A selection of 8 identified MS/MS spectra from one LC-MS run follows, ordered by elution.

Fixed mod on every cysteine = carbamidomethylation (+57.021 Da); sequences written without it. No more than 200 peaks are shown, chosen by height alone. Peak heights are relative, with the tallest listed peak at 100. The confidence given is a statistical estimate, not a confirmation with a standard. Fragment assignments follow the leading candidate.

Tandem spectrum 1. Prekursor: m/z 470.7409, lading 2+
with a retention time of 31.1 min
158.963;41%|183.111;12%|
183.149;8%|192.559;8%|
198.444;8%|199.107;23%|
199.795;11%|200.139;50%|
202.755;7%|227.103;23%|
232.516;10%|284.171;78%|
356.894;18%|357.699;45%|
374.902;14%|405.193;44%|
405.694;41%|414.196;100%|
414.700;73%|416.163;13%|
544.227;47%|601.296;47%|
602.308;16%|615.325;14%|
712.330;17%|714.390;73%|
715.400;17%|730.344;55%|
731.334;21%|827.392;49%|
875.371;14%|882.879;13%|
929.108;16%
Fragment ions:
284.171	y2
601.296	y5
730.344	y6
827.392	y7
414.196	y7++
712.330	y6-H2O
405.193	y7-H2O++
183.149	a2
199.107	internal PE-CO
227.103	internal PE
544.227	internal PETTD
405.694	y7-H2O++ isotope
414.700	y7++ isotope
Rank 1: LPETTDHK - 98%
Chemical formula: C40H65N11O15
Species: Bdellovibrio bacteriovorus

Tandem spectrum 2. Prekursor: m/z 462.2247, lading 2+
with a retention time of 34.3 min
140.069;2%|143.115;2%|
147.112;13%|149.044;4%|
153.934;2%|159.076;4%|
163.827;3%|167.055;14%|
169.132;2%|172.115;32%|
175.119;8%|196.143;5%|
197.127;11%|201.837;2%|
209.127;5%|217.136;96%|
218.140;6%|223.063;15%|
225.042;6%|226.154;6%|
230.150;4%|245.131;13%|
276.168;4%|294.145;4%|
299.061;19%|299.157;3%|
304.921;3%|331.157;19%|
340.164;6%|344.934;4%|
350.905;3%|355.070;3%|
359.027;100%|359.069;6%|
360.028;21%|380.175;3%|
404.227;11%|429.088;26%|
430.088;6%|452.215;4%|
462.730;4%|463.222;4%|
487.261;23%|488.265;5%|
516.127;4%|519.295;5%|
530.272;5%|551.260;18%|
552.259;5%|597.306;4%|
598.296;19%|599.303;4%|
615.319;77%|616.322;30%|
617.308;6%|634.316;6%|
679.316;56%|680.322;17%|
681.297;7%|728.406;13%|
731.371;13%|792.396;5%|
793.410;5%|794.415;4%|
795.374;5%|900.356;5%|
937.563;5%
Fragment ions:
175.119	y1
276.168	y2
404.227	y3
551.260	y4
679.316	y5
340.164	y5++
792.396	y6
245.131	b2
487.261	y4-CH4SO
615.319	y5-CH4SO
331.157	y5-H2O++
728.406	y6-CH4SO
217.136	a2
218.140	a2 isotope
488.265	y4-CH4SO isotope
552.259	y4 isotope
616.322	y5-CH4SO isotope
680.322	y5 isotope
Rank 1: MIQM(ox)QTR - 99%
Chemical formula: C36H66N12O12S2
Species: Bdellovibrio bacteriovorus

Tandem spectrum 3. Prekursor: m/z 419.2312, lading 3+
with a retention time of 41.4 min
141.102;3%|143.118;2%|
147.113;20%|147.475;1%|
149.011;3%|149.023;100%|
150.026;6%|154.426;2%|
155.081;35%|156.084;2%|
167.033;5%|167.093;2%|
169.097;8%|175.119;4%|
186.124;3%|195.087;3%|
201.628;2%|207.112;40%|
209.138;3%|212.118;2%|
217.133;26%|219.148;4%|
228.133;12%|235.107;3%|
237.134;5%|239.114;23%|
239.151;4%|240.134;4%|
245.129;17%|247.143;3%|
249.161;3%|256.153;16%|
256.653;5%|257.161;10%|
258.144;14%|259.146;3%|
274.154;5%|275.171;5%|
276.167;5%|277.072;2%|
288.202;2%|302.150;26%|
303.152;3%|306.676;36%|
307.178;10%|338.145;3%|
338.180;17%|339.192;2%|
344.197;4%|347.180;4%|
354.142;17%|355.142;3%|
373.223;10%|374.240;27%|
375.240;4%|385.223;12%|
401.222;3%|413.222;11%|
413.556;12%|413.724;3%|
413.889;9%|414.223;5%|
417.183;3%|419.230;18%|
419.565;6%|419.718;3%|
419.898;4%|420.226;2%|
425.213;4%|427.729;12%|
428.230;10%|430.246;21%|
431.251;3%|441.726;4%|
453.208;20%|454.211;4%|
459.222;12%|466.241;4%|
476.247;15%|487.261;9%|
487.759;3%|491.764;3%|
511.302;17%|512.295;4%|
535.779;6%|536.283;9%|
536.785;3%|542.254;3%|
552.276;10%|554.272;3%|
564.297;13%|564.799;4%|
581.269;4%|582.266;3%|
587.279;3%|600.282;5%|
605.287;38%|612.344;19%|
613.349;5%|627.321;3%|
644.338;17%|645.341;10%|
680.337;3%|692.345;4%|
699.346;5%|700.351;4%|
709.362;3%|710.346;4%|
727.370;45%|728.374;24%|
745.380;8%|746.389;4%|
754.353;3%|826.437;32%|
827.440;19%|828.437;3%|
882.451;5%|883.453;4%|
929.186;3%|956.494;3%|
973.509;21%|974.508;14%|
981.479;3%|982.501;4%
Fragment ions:
147.113	y1
275.171	y2
374.240	y3
511.302	y4
256.153	y4++
612.344	y5
306.676	y5++
727.370	y6
826.437	y7
973.509	y8
487.261	y8++
535.779	y9++
564.297	y10++
186.124	b2
430.246	b4
644.338	b6
745.380	b7
882.451	b8
441.726	b8++
257.161	y2-H2O
258.144	y2-NH3
709.362	y6-H2O
710.346	y6-NH3
956.494	y8-NH3
169.097	b2-NH3
207.112	b4-NH3++
512.295	b5-NH3
627.321	b6-NH3
413.222	prec-H2O+++
413.556	prec-NH3+++
419.230	prec+++
155.081	internal GP
209.138	internal HV-CO
217.133	internal PF-CO
219.148	internal FV-CO
228.133	internal VQ
237.134	internal HV
239.114	internal TH
245.129	internal PF
247.143	internal FV
302.150	internal GPF
338.180	internal THV
344.197	internal PFV
354.142	internal DTH
453.208	internal VDTH
459.222	internal PFVD
466.241	internal THVQ
156.084	internal GP isotope
256.653	y4++ isotope
259.146	y2-NH3 isotope
303.152	internal GPF isotope
307.178	y5++ isotope
355.142	internal DTH isotope
375.240	y3 isotope
413.889	prec-NH3+++ isotope
414.223	prec-NH3+++ 2nd isotope
419.565	prec+++ isotope
419.898	prec+++ 2nd isotope
431.251	b4 isotope
454.211	internal VDTH isotope
487.759	y8++ isotope
564.799	y10++ isotope
613.349	y5 isotope
645.341	b6 isotope
728.374	y6 isotope
746.389	b7 isotope
827.440	y7 isotope
828.437	y7 2nd isotope
883.453	b8 isotope
974.508	y8 isotope
Rank 1: KGPFVDTHVQK - 99%
Chemical formula: C57H90N16O16
Species: Bdellovibrio bacteriovorus

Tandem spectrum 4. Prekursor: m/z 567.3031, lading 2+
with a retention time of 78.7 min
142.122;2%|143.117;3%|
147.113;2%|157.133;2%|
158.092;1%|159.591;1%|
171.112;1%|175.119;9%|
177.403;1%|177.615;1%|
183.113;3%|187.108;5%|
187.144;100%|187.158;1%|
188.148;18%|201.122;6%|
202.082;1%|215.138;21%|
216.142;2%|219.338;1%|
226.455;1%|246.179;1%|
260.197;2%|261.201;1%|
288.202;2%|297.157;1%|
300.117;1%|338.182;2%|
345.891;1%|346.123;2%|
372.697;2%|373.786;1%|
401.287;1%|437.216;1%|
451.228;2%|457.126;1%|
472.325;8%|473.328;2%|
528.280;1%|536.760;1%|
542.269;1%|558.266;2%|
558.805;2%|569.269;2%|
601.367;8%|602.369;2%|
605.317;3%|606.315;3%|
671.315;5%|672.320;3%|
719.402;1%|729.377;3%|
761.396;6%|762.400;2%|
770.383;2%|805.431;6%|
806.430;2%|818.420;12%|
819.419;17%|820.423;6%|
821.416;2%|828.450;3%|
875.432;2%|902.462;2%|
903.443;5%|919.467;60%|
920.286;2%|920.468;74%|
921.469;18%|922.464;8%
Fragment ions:
175.119	y1
288.202	y2
401.287	y3
472.325	y4
601.367	y5
761.396	y6
818.420	y7
919.467	y8
215.138	b2
158.092	y1-NH3
451.228	y8-H2O++
187.144	a2
188.148	a2 isotope
216.142	b2 isotope
473.328	y4 isotope
602.369	y5 isotope
762.400	y6 isotope
Rank 1: TITGCEALLR - 99%
Chemical formula: C47H84N14O16S
Species: Bdellovibrio bacteriovorus

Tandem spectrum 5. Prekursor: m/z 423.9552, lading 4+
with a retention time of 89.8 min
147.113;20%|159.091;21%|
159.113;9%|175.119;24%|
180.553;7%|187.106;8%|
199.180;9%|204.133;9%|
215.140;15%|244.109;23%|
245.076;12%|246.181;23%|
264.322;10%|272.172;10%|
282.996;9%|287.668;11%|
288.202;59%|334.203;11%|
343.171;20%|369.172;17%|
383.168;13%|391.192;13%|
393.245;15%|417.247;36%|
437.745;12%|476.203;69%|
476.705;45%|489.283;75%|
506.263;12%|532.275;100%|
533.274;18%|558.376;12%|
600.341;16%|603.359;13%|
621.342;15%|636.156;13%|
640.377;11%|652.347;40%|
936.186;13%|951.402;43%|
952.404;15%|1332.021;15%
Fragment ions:
175.119	y1
288.202	y2
417.247	y3
532.275	y4
383.168	b6++
951.402	b8
476.203	b8++
476.705	b8++ isotope
533.274	y4 isotope
952.404	b8 isotope
Rank 1: DFHHEVADPLDEIR - 90%
Chemical formula: C74H109N21O25
Species: Bdellovibrio bacteriovorus

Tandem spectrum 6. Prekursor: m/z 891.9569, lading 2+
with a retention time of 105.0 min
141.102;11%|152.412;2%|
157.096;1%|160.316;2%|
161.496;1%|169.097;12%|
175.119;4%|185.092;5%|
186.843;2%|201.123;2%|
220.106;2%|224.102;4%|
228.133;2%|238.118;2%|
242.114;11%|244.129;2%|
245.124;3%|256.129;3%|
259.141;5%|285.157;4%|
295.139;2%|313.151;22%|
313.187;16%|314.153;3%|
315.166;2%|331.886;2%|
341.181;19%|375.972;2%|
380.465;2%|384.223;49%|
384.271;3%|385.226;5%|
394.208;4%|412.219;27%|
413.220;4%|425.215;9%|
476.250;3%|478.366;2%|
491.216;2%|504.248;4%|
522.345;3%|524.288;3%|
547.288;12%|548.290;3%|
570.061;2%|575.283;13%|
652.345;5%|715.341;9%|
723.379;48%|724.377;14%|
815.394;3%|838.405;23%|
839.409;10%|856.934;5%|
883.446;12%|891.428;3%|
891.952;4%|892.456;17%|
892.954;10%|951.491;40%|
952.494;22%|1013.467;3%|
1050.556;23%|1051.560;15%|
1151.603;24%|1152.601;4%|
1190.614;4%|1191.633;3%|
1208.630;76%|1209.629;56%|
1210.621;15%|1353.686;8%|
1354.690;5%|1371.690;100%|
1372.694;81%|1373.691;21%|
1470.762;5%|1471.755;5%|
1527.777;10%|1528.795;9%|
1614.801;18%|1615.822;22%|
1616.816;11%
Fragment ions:
175.119	y1
425.215	y3
524.288	y4
652.345	y5
723.379	y6
838.405	y7
951.491	y8
476.250	y8++
1050.556	y9
1151.603	y10
1208.630	y11
1371.690	y12
1470.762	y13
1527.777	y14
1614.801	y15
169.097	b2
256.129	b3
313.151	b4
412.219	b5
575.283	b6
245.124	y2-NH3
1190.614	y11-H2O
1353.686	y12-H2O
238.118	b3-H2O
295.139	b4-H2O
394.208	b5-H2O
715.341	b8-H2O
141.102	a2
228.133	a3
285.157	a4
384.223	a5
547.288	a6
883.446	prec-NH3++
891.952	prec++
157.096	internal GV
185.092	internal PS
201.123	internal TV
224.102	internal PSG-H2O
242.114	internal PSG
244.129	internal SGV
341.181	internal PSGV
504.248	internal PSGVY
314.153	b4 isotope
385.226	a5 isotope
413.220	b5 isotope
548.290	a6 isotope
724.377	y6 isotope
839.409	y7 isotope
952.494	y8 isotope
1051.560	y9 isotope
1152.601	y10 isotope
1209.629	y11 isotope
1354.690	y12-H2O isotope
1372.694	y12 isotope
1373.691	y12 2nd isotope
1471.755	y13 isotope
Rank 1: APSGVYGTVIDAQVYSR - 99%
Chemical formula: C79H123N21O26
Species: Bdellovibrio bacteriovorus

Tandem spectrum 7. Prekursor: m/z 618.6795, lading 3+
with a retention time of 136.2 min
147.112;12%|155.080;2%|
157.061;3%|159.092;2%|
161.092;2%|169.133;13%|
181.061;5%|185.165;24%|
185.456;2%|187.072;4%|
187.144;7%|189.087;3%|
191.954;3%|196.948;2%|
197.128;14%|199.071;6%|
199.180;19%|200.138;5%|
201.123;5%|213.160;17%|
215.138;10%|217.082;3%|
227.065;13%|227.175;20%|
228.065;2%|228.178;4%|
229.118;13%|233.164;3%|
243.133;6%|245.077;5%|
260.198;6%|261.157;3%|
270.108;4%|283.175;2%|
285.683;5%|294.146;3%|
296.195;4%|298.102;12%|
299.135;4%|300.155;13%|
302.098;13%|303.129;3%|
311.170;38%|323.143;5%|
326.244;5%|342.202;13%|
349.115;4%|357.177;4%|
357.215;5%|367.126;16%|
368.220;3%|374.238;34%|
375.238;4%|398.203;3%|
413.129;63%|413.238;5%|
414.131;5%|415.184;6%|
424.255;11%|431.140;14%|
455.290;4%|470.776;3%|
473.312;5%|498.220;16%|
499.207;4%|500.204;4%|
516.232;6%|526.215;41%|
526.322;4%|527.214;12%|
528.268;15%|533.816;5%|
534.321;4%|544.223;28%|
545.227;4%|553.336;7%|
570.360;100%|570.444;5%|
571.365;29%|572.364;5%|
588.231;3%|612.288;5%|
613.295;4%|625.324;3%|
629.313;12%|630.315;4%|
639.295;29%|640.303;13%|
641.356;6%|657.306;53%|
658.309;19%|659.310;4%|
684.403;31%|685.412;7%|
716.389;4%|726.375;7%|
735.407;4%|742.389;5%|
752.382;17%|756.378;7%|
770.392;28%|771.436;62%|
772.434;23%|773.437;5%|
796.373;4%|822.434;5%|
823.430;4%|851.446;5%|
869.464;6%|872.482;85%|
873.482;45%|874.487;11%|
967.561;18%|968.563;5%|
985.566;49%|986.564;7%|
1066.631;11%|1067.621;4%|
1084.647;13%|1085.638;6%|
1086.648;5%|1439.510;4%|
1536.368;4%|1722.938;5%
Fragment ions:
147.112	y1
260.198	y2
374.238	y3
473.312	y4
570.360	y5
285.683	y5++
684.403	y6
771.436	y7
872.482	y8
985.566	y9
1084.647	y10
245.077	b2
431.140	b4
544.223	b5
657.306	b6
770.392	b7
869.464	b8
357.215	y3-NH3
553.336	y5-NH3
967.561	y9-H2O
1066.631	y10-H2O
1067.621	y10-NH3
533.816	y10-H2O++
227.065	b2-H2O
298.102	b3-H2O
413.129	b4-H2O
526.215	b5-H2O
639.295	b6-H2O
752.382	b7-H2O
851.446	b8-H2O
217.082	a2
516.232	a5
629.313	a6
161.092	internal TS-CO
169.133	internal PV-CO
185.165	internal IV-CO
187.072	internal DA
187.144	internal LT-CO
189.087	internal TS
197.128	internal PV
199.180	internal LL-CO
201.123	internal DL-CO
213.160	internal IV
215.138	internal LT
227.175	internal LL
229.118	internal DL
299.135	internal SNP
300.155	internal ADL
302.098	internal DAD
303.129	internal TSN
311.170	internal NPV
326.244	internal LIV
342.202	internal DLL
398.203	internal SNPV
413.238	internal ADLL
415.184	internal DADL
424.255	internal PVNL
228.178	internal LL isotope
375.238	y3 isotope
414.131	b4-H2O isotope
527.214	b5-H2O isotope
534.321	y10-H2O++ isotope
545.227	b5 isotope
571.365	y5 isotope
572.364	y5 2nd isotope
630.315	a6 isotope
640.303	b6-H2O isotope
658.309	b6 isotope
659.310	b6 2nd isotope
685.412	y6 isotope
772.434	y7 isotope
773.437	y7 2nd isotope
873.482	y8 isotope
874.487	y8 2nd isotope
968.563	y9-H2O isotope
986.564	y9 isotope
Rank 1: EDADLLIVLTSNPVNLK - 99%
Chemical formula: C82H140N20O28
Species: Bdellovibrio bacteriovorus

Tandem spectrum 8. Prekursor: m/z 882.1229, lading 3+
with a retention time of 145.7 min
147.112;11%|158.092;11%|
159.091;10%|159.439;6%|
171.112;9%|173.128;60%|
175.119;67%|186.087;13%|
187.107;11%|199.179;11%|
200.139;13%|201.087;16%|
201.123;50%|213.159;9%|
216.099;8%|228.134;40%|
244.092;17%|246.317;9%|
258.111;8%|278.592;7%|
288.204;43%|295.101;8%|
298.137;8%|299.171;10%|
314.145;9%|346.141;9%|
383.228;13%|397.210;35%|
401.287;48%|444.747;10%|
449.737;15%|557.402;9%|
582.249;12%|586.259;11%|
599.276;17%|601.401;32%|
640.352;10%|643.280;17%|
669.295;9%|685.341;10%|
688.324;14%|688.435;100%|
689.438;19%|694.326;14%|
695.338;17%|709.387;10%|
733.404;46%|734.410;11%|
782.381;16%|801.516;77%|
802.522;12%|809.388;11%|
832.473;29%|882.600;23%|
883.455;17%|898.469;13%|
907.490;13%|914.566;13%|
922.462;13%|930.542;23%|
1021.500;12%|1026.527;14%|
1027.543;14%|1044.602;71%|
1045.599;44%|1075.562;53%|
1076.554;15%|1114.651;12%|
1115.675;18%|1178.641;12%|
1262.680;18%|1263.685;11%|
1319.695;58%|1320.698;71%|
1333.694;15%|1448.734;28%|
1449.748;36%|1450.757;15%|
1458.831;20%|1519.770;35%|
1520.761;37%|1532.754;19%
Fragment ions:
175.119	y1
288.204	y2
401.287	y3
601.401	y5
688.435	y6
801.516	y7
1044.602	y9
1262.680	y11
1319.695	y12
1448.734	y13
1519.770	y14
186.087	b2
314.145	b3
599.276	b6
898.469	b9
1026.527	b10
582.249	b6-NH3
158.092	a2
171.112	internal GI
173.128	internal IS-CO
200.139	internal VQ-CO
201.087	internal AE
201.123	internal IS
213.159	internal LV
216.099	internal QD-CO
228.134	internal VQ
244.092	internal QD
299.171	internal QVA
689.438	y6 isotope
802.522	y7 isotope
1045.599	y9 isotope
1263.685	y11 isotope
1320.698	y12 isotope
1449.748	y13 isotope
1450.757	y13 2nd isotope
1520.761	y14 isotope
Rank 1: NAQDGISLVQVAEGSMNEISSILIR - 99%
Chemical formula: C111H190N32O40S

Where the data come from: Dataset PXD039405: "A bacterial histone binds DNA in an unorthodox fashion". Experimental condition: organism: Bdellovibrio bacteriovorus; material: cells; extract: whole cell extract; method: Q Exactive, HCD, 120 min gradient. Digestion: trypsin. MS/MS fragmentation: HCD.